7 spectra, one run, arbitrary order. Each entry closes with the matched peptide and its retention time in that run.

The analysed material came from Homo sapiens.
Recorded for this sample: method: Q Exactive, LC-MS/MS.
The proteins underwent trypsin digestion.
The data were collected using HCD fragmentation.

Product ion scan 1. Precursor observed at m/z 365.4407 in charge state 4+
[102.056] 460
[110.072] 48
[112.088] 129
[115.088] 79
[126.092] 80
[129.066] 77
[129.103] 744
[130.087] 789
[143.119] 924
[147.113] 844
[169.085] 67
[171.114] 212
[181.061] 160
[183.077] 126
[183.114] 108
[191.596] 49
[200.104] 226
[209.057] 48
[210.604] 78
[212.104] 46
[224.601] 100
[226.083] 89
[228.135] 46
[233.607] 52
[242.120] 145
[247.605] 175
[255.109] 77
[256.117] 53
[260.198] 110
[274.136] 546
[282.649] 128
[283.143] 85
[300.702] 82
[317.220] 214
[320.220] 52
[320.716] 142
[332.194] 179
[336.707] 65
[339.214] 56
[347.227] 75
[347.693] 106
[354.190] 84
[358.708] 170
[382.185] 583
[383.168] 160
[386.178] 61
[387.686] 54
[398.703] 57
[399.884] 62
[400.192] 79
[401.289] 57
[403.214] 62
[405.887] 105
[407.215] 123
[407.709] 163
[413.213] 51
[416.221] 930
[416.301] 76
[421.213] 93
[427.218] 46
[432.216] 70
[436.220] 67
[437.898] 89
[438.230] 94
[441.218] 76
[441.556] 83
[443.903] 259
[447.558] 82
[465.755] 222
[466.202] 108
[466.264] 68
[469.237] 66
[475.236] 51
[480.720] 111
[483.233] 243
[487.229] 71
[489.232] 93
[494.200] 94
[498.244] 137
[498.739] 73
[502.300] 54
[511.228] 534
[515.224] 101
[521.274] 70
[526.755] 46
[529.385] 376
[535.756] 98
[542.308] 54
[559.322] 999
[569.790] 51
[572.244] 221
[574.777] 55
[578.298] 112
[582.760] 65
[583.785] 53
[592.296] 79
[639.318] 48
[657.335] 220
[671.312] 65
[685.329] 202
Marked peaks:
102.056: a(1)
112.088: immonium R-NH3
129.103: y(1)-H2O
130.087: y(1)-NH3
147.113: y(1)
191.596: b(3)-H2O^2+
226.083: b(2)-H2O
256.117: b(4)-H2O^2+
260.198: y(2)
317.220: y(3)
358.708: y(6)^2+
382.185: b(3)-H2O
383.168: b(3)-NH3
386.178: internal DRN
400.192: b(3)
405.887: y(10)^3+
407.215: y(7)-H2O^2+
407.709: y(7)-NH3^2+
416.221: y(7)^2+
441.218: b(7)-H2O^2+
443.903: y(11)^3+
465.755: y(8)^2+
498.244: b(8)-H2O^2+
511.228: b(4)-H2O
515.224: internal DRNE
521.274: y(9)-H2O^2+
Putative peptide: ENREVDRNEGLK (high, 99%)
RT: 26.6 min

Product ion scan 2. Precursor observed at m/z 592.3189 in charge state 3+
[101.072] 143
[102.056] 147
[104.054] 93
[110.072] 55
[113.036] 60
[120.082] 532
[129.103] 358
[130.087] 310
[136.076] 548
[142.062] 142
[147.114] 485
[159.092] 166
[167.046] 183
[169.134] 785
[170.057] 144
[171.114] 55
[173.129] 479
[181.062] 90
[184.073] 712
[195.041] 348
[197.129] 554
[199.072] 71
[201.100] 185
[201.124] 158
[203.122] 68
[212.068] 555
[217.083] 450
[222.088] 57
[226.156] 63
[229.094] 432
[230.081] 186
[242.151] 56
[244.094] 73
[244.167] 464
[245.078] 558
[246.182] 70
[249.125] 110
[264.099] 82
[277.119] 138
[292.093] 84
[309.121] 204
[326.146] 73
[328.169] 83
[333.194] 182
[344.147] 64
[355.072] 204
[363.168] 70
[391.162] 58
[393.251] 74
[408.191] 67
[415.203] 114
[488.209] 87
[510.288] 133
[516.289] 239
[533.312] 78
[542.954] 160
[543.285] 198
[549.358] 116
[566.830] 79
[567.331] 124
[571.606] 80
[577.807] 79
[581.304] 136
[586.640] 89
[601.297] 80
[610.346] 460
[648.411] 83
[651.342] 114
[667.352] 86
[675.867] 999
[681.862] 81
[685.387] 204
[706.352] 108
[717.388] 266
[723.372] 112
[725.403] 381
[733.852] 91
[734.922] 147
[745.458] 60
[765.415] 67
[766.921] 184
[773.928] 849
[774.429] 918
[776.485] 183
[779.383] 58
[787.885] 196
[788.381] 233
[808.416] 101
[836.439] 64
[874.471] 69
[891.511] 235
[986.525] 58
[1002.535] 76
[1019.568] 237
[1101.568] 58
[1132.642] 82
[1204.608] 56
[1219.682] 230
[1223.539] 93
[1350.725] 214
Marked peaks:
101.072: immonium Q
104.054: immonium M
120.082: immonium F
129.103: y(1)-H2O
130.087: y(1)-NH3
147.114: y(1)
173.129: internal SL-CO
197.129: y(3)^2+
201.100: a(2)
201.124: internal SL
212.068: b(2)-NH3
229.094: b(2)
242.151: internal LQ
244.094: internal QD
246.182: y(2)
309.121: b(3)-NH3
326.146: b(3)
328.169: internal PVM
393.251: y(3)
408.191: b(4)-NH3
415.203: internal PVMS
510.288: y(8)^2+
516.289: y(13)^3+
549.358: y(4)
566.830: y(9)^2+
586.640: parent-NH3^3+
610.346: y(10)^2+
667.352: y(11)-NH3^2+
675.867: y(11)^2+
725.403: y(12)^2+
765.415: y(13)-NH3^2+
773.928: y(13)^2+
774.429: y(13)^2+ M+1
776.485: y(6)
891.511: y(7)
1002.535: y(8)-NH3
1019.568: y(8)
1132.642: y(9)
1219.682: y(10)
1350.725: y(11)
Putative peptide: NNPVMSLQDQVRFVK (high, 99%)
RT: 135.8 min

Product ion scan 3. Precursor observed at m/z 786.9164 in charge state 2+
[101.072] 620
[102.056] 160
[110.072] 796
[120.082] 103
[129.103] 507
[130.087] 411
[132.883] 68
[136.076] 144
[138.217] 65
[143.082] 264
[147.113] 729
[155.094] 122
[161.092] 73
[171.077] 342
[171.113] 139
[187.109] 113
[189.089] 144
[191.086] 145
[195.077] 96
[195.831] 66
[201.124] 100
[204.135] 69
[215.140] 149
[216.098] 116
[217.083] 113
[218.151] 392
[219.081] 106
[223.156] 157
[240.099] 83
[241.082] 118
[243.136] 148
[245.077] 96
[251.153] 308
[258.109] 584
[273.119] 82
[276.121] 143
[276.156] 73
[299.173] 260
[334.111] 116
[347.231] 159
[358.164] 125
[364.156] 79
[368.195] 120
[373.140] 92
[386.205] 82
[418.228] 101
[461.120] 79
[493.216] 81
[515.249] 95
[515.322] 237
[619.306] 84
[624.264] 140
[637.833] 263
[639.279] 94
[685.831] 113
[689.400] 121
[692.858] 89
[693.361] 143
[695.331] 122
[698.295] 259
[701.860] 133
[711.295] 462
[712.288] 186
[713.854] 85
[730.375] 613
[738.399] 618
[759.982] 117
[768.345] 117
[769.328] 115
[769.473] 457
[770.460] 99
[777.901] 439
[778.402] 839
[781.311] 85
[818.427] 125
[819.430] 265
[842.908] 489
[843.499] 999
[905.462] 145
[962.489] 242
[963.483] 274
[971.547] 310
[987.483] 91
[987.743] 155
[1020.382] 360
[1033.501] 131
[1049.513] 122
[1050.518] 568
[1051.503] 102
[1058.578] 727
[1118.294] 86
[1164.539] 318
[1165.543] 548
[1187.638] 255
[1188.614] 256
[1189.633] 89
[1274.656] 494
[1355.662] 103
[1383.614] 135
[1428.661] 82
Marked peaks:
101.072: immonium Q
102.056: immonium E
120.082: immonium F
129.103: y(1)-H2O
130.087: y(1)-NH3
147.113: y(1)
171.113: b(2)
201.124: y(2)-NH3
218.151: y(2)
273.119: internal GQS
299.173: b(3)
368.195: b(4)-H2O
386.205: b(4)
515.249: b(5)
637.833: y(12)^2+
689.400: y(6)
692.858: y(13)-H2O^2+
693.361: y(13)-NH3^2+
701.860: y(13)^2+
713.854: b(14)^2+
730.375: y(14)^2+
777.901: parent-H2O^2+
778.402: parent-NH3^2+
843.499: y(8)
971.547: y(9)
1058.578: y(10)
1187.638: y(11)
1274.656: y(12)
1355.662: b(13)
Putative peptide: LGQSESQGPPRAFAK (high, 99%)
Probably co-isolated: STSMDSGSSESPASLK, charge 2, m/z 785.85; its peaks: b(2) 189.089, b(3) 276.121, y(3) 347.231, y(5) 515.322, y(8) 818.427, y(9) 905.462, y(10) 962.489, y(11) 1049.513, y(12) 1164.539
RT: 52.5 min

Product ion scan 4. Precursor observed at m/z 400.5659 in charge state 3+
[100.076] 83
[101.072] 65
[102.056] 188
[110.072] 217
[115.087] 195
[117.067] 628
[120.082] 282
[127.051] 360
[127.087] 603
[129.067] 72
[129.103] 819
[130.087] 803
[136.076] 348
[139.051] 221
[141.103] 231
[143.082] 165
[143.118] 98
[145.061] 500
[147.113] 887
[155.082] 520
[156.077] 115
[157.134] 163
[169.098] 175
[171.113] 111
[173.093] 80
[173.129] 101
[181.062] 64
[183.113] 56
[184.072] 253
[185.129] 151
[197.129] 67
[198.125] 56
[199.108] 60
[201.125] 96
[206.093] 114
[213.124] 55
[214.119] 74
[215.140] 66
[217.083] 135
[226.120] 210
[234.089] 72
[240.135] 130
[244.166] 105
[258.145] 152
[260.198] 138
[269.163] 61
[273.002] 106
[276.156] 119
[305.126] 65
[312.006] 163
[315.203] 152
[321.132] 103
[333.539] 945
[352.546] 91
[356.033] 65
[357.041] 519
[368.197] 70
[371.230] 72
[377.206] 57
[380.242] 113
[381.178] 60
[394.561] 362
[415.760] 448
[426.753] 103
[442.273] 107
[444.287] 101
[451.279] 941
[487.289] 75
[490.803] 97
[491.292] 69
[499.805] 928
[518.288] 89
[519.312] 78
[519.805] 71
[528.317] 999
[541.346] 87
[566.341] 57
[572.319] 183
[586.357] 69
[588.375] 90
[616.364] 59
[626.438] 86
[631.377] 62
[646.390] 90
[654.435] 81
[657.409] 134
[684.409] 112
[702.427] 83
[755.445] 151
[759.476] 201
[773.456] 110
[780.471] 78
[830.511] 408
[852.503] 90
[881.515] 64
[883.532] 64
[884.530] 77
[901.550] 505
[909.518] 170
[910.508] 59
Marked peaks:
102.056: immonium E
115.087: internal AA-CO
117.067: a(2)
127.051: b(2)-H2O
127.087: internal GP-CO
129.103: y(1)-H2O
130.087: y(1)-NH3
141.103: internal PA-CO
143.082: internal AA
145.061: b(2)
147.113: y(1)
155.082: internal GP
157.134: internal AL-CO
169.098: internal PA
184.072: b(3)-H2O
185.129: internal AL
197.129: internal LT-H2O
215.140: internal LT
226.120: internal GPA
240.135: internal PAA
258.145: y(2)-H2O
276.156: y(2)
333.539: y(9)^3+
352.546: y(10)^3+
377.206: y(3)
380.242: y(6)^2+
394.561: parent-H2O^3+
415.760: y(7)^2+
442.273: y(8)-H2O^2+
451.279: y(8)^2+
490.803: y(9)-H2O^2+
491.292: y(9)-NH3^2+
499.805: y(9)^2+
518.288: b(11)-H2O^2+
519.312: y(10)-H2O^2+
519.805: y(10)-NH3^2+
528.317: y(10)^2+
646.390: y(5)
759.476: y(6)
830.511: y(7)
883.532: y(8)-H2O
884.530: y(8)-NH3
901.550: y(8)
Putative peptide: GSGPAALRLTEK (high, 99%)
RT: 57.9 min

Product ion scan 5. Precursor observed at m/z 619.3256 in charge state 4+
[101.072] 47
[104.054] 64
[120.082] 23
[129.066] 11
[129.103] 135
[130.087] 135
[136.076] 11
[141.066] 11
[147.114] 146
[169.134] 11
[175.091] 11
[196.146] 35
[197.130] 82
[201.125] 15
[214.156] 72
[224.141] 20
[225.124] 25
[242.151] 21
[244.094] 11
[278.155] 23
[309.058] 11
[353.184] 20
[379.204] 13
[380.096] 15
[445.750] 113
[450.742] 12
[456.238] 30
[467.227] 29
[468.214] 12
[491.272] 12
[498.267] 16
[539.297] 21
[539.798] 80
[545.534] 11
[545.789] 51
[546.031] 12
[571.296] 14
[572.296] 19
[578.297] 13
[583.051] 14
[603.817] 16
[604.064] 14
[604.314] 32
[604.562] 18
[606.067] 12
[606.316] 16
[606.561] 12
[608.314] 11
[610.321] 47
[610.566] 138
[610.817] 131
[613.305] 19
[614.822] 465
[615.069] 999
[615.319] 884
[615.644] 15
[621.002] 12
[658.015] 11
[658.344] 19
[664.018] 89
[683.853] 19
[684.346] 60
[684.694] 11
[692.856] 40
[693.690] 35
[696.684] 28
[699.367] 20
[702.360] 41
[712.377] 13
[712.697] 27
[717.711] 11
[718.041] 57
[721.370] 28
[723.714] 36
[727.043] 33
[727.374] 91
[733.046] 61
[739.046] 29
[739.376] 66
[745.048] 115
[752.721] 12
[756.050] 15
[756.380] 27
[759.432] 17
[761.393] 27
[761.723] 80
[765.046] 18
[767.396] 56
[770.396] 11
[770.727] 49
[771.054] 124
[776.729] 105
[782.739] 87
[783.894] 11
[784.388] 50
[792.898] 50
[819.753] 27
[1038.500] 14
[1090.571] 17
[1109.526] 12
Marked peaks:
101.072: a(1)
104.054: immonium M
129.103: y(1)-H2O
130.087: y(1)-NH3
147.114: y(1)
214.156: a(2)
224.141: b(2)-H2O
225.124: b(2)-NH3
242.151: b(2)
244.094: internal QD
278.155: y(2)
353.184: b(3)-NH3
379.204: y(3)
445.750: y(7)^2+
467.227: b(4)-H2O
468.214: b(4)-NH3
545.789: y(9)^2+
614.822: parent-H2O^4+
615.069: parent-NH3^4+
615.319: parent-NH3^4+ M+1
621.002: y(15)^3+
664.018: y(16)^3+
683.853: b(11)-H2O^2+
684.346: b(11)-NH3^2+
692.856: b(11)^2+
699.367: b(17)^3+
702.360: y(17)^3+
733.046: b(18)^3+
745.048: y(18)^3+
776.729: b(19)^3+
782.739: y(19)^3+
783.894: b(13)-H2O^2+
784.388: b(13)-NH3^2+
792.898: b(13)^2+
1090.571: y(9)
Putative peptide: QLQDEMLRRVDAENRLQTMK (high, 99%)
RT: 116.5 min

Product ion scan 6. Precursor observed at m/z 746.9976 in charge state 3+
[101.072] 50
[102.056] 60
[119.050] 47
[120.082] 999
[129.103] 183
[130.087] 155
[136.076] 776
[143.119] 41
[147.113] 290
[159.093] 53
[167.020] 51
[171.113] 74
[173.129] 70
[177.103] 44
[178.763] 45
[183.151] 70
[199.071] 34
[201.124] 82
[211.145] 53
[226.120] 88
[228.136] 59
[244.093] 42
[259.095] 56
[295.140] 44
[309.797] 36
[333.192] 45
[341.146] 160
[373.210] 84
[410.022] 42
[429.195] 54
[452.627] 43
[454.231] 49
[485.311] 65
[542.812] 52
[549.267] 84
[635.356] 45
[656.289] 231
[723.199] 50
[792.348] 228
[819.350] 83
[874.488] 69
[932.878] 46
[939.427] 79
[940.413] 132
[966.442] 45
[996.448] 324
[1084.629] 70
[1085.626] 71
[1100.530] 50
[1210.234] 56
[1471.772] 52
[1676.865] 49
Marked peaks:
102.056: immonium E
120.082: immonium F
129.103: y(1)-H2O
130.087: y(1)-NH3
136.076: immonium Y
147.113: y(1)
159.093: immonium W
173.129: internal LS-CO
201.124: internal LS
226.120: b(3)
244.093: internal NE
333.192: y(2)
341.146: b(4)
454.231: b(5)
549.267: y(4)
656.289: b(7)
792.348: y(6)
819.350: b(8)
939.427: y(7)
996.448: y(8)
Putative peptide: PGADLSDYFNYGFNEDTWK (high, 99%)
RT: 197.1 min

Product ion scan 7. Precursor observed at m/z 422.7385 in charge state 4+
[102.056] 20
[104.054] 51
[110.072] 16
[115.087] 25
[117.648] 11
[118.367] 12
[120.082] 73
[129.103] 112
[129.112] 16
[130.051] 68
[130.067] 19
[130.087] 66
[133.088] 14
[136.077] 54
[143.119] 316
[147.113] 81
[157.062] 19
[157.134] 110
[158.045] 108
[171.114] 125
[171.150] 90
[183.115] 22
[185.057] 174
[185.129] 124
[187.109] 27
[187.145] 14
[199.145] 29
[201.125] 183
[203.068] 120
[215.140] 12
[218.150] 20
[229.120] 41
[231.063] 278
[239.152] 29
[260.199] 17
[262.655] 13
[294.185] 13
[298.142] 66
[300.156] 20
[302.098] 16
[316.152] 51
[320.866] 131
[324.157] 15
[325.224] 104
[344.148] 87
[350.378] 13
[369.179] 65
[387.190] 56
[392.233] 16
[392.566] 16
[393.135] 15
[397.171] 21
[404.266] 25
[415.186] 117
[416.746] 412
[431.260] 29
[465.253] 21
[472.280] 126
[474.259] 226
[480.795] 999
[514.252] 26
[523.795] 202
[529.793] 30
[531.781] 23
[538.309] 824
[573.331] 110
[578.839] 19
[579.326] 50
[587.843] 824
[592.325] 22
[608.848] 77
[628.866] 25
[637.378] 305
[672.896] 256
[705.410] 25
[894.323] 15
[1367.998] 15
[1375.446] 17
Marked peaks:
104.054: immonium M
129.103: y(1)-H2O
130.087: y(1)-NH3
143.119: internal AV-CO
147.113: y(1)
157.134: internal LA-CO
171.114: internal AV
171.150: internal VV-CO
185.129: internal LA
199.145: internal VV
201.125: internal DL-CO
203.068: a(2)
229.120: internal DL
231.063: b(2)
300.156: internal DLA
316.152: a(3)
320.866: y(8)^3+
344.148: b(3)
387.190: a(4)
392.233: y(10)^3+
392.566: y(10)^3+ M+1
397.171: b(4)-H2O
404.266: y(3)
415.186: b(4)
431.260: y(7)^2+
472.280: y(8)-NH3^2+
480.795: y(8)^2+
514.252: b(5)
529.793: y(9)-NH3^2+
538.309: y(9)^2+
578.839: y(10)-H2O^2+
579.326: y(10)-NH3^2+
587.843: y(10)^2+
592.325: y(5)
628.866: y(11)-NH3^2+
637.378: y(11)^2+
672.896: y(12)^2+
705.410: y(6)
Putative peptide: N(deam)DLAVVDVRIGMTRK (high, 99%)
RT: 123.6 min